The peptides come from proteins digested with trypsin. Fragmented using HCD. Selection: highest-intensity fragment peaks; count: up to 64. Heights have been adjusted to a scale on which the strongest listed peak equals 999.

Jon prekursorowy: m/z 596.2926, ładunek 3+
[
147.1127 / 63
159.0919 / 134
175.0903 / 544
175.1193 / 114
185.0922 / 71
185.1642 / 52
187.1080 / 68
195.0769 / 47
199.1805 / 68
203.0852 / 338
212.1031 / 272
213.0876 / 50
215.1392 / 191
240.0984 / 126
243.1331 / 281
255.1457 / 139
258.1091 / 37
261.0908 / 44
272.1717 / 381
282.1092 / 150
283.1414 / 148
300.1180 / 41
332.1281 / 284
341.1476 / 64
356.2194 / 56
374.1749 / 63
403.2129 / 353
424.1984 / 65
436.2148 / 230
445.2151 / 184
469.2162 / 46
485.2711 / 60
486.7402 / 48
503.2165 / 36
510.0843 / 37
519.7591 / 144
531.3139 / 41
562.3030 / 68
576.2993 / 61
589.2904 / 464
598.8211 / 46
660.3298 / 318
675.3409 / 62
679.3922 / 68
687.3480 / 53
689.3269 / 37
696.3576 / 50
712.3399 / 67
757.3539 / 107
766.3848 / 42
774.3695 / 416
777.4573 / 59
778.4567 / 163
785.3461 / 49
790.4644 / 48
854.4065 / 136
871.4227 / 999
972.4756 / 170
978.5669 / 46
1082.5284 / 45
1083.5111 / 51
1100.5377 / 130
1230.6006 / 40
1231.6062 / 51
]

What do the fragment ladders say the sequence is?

The precursor has m/z 596.2926 and charge 3+, which gives a neutral mass of 1785.856 Da.

For the y series, read from the C-terminus and start from water plus a proton (19.018):
y1 175.1193: +156.1015 = R
y2 272.1717: +97.0524 = P
y3 403.2129: +131.0412 = M
y4 589.2904: +186.0775 = W
y5 660.3298: +71.0394 = A
y6 774.3695: +114.0397 = N
y7 871.4227: +97.0532 = P
y8 972.4756: +101.0529 = T
y9 1100.5377: +128.0621 = Q
What remains between the final y ion and the whole peptide (MH+)? 686.33 = residues left unassigned

For the b series, read from the N-terminus and start from a proton (1.007):
b2 203.0852: +202.0779 = a gap that could be A + M, or D + S, or T + T
b3 332.1281: +129.0429 = E
b4 445.2151: +113.0870 = L/I
b6 687.3480: +242.1329 = a gap that could be E + L/I, or K + N

These singly charged ions give only part of the sequence: <gap 202.0779>EL<gap 242.1329>QTPNAWMPR. L is written for L/I.

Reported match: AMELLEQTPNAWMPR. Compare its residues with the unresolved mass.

202.0779 = AM (calculated 202.078)
242.1329 = LE (calculated 242.127)
Whole peptide: calculated 1785.854 Da, measured 1785.856.

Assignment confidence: firm
Assigned peaks:
| m/z | ion |
|---|---|
| 159.0919 | W immonium |
| 175.0903 | a2 |
| 175.1193 | y1 |
| 203.0852 | b2 |
| 212.1031 | PN internal |
| 215.1392 | EL-CO internal |
| 240.0984 | EQ-H2O internal |
| 243.1331 | EL internal |
| 255.1457 | y2-NH3 |
| 258.1091 | EQ internal |
| 261.0908 | ME internal |
| 272.1717 | y2 |
| 283.1414 | PNA internal |
| 332.1281 | b3 |
| 356.2194 | ELL internal |
| 374.1749 | MEL internal |
| 403.2129 | y3 |
| 436.2148 | y7++ |
| 445.2151 | b4 |
| 486.7402 | y8++ |
| 589.2904 | y4 |
| 660.3298 | y5 |
| 687.3480 | b6 |
| 757.3539 | y6-NH3 |
| 774.3695 | y6 |
| 854.4065 | y7-NH3 |
| 871.4227 | y7 |
| 972.4756 | y8 |
| 1082.5284 | y9-H2O |
| 1083.5111 | y9-NH3 |
| 1100.5377 | y9 |